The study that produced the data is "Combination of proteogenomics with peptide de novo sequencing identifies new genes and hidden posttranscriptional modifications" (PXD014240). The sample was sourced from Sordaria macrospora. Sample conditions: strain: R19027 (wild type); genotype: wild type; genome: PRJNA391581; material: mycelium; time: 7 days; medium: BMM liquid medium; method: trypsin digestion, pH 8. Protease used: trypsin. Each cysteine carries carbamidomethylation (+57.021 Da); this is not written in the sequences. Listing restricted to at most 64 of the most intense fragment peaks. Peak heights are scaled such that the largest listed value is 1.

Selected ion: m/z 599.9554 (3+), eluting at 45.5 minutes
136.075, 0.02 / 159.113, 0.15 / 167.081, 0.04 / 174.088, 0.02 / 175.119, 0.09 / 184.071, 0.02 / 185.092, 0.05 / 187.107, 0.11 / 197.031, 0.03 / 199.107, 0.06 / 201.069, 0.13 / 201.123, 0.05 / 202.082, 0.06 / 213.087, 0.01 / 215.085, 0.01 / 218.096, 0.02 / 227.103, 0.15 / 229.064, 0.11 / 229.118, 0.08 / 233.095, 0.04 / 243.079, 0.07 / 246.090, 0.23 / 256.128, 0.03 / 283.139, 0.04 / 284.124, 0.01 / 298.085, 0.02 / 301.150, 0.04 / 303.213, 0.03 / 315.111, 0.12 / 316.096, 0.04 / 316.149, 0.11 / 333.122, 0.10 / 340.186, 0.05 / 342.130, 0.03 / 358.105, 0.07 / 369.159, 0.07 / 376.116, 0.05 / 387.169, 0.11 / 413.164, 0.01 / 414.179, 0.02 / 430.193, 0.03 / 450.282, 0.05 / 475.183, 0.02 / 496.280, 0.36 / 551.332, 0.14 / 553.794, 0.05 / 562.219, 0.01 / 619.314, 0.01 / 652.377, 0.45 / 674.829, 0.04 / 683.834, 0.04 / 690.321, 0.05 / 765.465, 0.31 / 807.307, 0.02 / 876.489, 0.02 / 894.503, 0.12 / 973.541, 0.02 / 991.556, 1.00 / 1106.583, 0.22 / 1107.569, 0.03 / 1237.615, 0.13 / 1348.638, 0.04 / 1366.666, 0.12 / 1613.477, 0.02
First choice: MNSVEMDPEITTFKR
Conf.: high
Modified residues: none; Chemical formula: C76H124N20O26S2; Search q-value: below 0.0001
Interpreted peaks:
159.113,internal-SV-CO
174.088,internal-NS-CO
175.119,y1
184.071,internal-NS-H2O
185.092,internal-DP-CO
187.107,internal-SV
199.107,internal-PE-CO
201.123,internal-VE-CO
202.082,internal-NS
213.087,internal-DP
218.096,a2
227.103,internal-PE
229.064,b2-NH3
229.118,internal-VE
246.090,b2
283.139,internal-NSV-H2O
301.150,internal-NSV
303.213,y2
315.111,b3-H2O
316.096,b3-NH3
316.149,internal-SVE
333.122,b3
340.186,internal-PEI
342.130,internal-DPE
358.105,internal-EMD-H2O
376.116,internal-EMD
414.179,b4-H2O
430.193,internal-NSVE
450.282,y3
475.183,internal-VEMD
496.280,y8++
551.332,y4
553.794,y9++
619.314,y10++
652.377,y5
674.829,y11-H2O++
683.834,y11++
765.465,y6
807.307,b7
876.489,y7-H2O
894.503,y7
973.541,y8-H2O
991.556,y8
1106.583,y9
1237.615,y10
1366.666,y11